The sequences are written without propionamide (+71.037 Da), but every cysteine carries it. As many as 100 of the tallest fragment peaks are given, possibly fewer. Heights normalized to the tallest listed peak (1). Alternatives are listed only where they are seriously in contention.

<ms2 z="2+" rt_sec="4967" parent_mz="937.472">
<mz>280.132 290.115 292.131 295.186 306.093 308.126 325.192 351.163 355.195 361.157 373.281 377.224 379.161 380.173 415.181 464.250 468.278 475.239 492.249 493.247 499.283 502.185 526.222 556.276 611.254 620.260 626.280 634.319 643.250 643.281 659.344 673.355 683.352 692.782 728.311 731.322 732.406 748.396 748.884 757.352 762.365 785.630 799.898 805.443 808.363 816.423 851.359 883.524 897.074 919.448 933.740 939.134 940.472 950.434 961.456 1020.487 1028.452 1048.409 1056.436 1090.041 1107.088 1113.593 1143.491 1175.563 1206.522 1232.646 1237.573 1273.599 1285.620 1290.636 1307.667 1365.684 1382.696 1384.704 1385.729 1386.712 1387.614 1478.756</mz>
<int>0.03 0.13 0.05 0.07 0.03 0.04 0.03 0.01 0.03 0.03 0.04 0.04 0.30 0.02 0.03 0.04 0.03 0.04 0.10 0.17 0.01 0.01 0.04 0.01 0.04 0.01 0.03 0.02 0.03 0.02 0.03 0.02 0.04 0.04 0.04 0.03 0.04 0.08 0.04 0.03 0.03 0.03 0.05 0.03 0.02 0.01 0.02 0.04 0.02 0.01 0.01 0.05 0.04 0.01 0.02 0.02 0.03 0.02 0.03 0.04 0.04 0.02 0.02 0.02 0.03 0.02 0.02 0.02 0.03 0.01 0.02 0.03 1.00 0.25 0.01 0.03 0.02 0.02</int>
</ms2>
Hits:
* GSYAIPGDCGPPLSDLLK (prob. 0.90)
Molecular formula: C83H132N20O27S
Calculated mass: 1872.9292 Da
Intensity explained: 47%
Backbone bonds with an ion: 5 of 17
Source protein: Serine/threonine-protein kinase STK11 (STK11, Q15831)
Position in protein: 270-287
Observed mass: 1872.929 Da
Residues whose order the peaks leave open: G1-Y3, P6-D8, C9-D15, L16-K18
Identified fragments: 373.28 is y3, 1113.59 is y10, 1382.70 is y13, 748.40 is y14++, 308.13 is b3, 379.16 is b4, 492.25 is b5, 634.32 is y12-H2O++, 1365.68 is y13-NH3, 1478.76 is y14-NH3, 290.12 is b3-H2O, 361.16 is b4-H2O, 280.13 is a3, 351.16 is a4, 464.25 is a5

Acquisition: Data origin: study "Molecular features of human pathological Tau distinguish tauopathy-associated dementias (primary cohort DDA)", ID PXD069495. The sample under study is from Homo sapiens. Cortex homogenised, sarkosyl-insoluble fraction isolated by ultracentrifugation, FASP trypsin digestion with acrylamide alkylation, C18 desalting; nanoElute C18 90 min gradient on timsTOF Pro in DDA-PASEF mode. Sample details: material: cerebral cortex; clinical group: chronic traumatic encephalopathy; extract: sarkosyl-insoluble fraction. Peptides were produced with trypsin as the protease. The instrument was timsTOF Pro.